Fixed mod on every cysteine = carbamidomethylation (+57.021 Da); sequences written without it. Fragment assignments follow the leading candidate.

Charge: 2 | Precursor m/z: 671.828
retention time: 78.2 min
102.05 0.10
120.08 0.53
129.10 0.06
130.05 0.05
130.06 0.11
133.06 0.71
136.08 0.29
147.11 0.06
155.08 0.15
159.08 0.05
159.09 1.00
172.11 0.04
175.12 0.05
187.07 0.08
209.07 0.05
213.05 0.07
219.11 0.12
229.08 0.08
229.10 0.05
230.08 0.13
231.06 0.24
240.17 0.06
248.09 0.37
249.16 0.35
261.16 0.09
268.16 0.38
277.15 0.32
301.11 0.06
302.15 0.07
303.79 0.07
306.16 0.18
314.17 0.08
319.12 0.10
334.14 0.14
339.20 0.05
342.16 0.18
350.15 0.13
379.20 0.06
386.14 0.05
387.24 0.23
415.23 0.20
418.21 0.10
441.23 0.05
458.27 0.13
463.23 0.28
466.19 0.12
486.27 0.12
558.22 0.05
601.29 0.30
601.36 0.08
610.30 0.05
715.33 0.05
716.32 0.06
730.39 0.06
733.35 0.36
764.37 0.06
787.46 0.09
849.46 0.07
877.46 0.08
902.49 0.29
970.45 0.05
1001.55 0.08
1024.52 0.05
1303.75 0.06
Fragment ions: 133.06 (y1 +N), 248.09 (y2 +D), 319.12 (y3 +A), 466.19 (y4 +F), 733.35 (y7 +PGL), 277.15 (b2 +LY), 463.23 (b3 +W), 610.30 (b4 +F), 764.37 (b6 +PG), 877.46 (b7 +L), 1024.52 (b8 +F), 230.08 (y2-H2O), 231.06 (y2-NH3), 301.11 (y3-H2O), 715.33 (y7-H2O), 716.32 (y7-NH3), 249.16 (a2), 849.46 (a7), 155.08 (internal PG), 187.07 (internal AD), 219.11 (internal FA), 261.16 (internal LF), 268.16 (internal PGL), 302.15 (internal FPG), 334.14 (internal FAD), 350.15 (internal YW), 415.23 (internal FPGL), 486.27 (internal PGLFA), 601.29 (internal PGLFAD), 120.08 (immonium F), 136.08 (immonium Y), 159.09 (immonium W)
ID: LYWFPGLFADN
Probability correct: 0.99
Runners-up: none in contention
Modifications: none; Explained intensity: 72%; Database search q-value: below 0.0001

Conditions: The sample was obtained from Actinia fragacea. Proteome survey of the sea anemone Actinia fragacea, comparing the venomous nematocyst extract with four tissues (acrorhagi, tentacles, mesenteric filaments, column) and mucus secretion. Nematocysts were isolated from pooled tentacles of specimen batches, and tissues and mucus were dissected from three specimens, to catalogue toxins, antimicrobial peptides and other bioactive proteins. The digesting enzyme was trypsin. Tandem mass spectra were obtained on Q Exactive HF.